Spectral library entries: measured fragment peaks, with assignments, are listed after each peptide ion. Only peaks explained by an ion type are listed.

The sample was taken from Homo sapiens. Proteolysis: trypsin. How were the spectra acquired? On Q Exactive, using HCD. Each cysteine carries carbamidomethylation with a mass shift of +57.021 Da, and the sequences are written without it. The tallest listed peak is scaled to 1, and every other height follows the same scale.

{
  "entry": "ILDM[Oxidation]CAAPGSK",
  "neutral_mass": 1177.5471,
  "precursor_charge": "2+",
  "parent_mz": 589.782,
  "m_z": [199.180, 216.134, 227.175, 229.118, 234.145, 242.113, 263.069, 291.166, 303.111, 308.074, 342.204, 370.208, 379.109, 388.219, 423.102, 441.247, 459.255, 494.137, 530.294, 690.322, 773.360, 837.361, 888.388, 952.384, 1001.473],
  "height": [0.30, 0.05, 0.06, 0.04, 0.11, 0.07, 0.07, 0.11, 0.05, 0.03, 0.06, 0.10, 0.03, 1.00, 0.04, 0.03, 0.19, 0.05, 0.11, 0.19, 0.07, 0.04, 0.18, 0.09, 0.05],
  "ion": ["a2", "y2-H2O", "b2", "int LD", "y2", "int PGS", "int DM[Oxidation]", "y3", "int CAA", "int M[Oxidation]C", "b3", "y4-H2O", "int M[Oxidation]CA", "y4", "int DM[Oxidation]C", "y5-H2O", "y5", "int DM[Oxidation]CA", "y6", "y7", "y8-CH4SO", "y8", "b8", "y9", "y10-CH4SO"]
}
Confidence: almost certain, 99%

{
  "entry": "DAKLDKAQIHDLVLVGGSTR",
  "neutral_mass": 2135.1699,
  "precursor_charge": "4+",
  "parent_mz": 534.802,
  "m_z": [187.072, 200.140, 251.150, 253.093, 259.141, 276.167, 297.156, 315.167, 363.199, 366.176, 374.209, 410.241, 412.550, 420.220, 428.251, 460.215, 477.242, 543.278, 560.809, 576.310, 609.811, 618.323, 666.356, 674.865, 689.395, 724.399, 788.458, 870.471, 983.543],
  "height": [0.03, 0.03, 0.03, 0.11, 0.08, 0.03, 0.03, 0.03, 0.05, 0.06, 0.05, 0.04, 0.09, 0.16, 0.11, 0.06, 1.00, 0.07, 0.12, 0.40, 0.04, 0.39, 0.04, 0.17, 0.18, 0.10, 0.03, 0.04, 0.04],
  "ion": ["b2", "int AK", "int IH", "int HD", "y2-NH3", "y2", "b3-H2O", "b3", "y3", "int IHD", "b10 3+", "b4-H2O", "b11 3+", "y4", "b4", "y5-NH3", "y5", "b5", "b10 2+", "y6", "b11-NH3 2+", "b11 2+", "b12-NH3 2+", "b12 2+", "y7", "b13 2+", "y8", "b8", "b9"]
}
Confidence: almost certain, 99%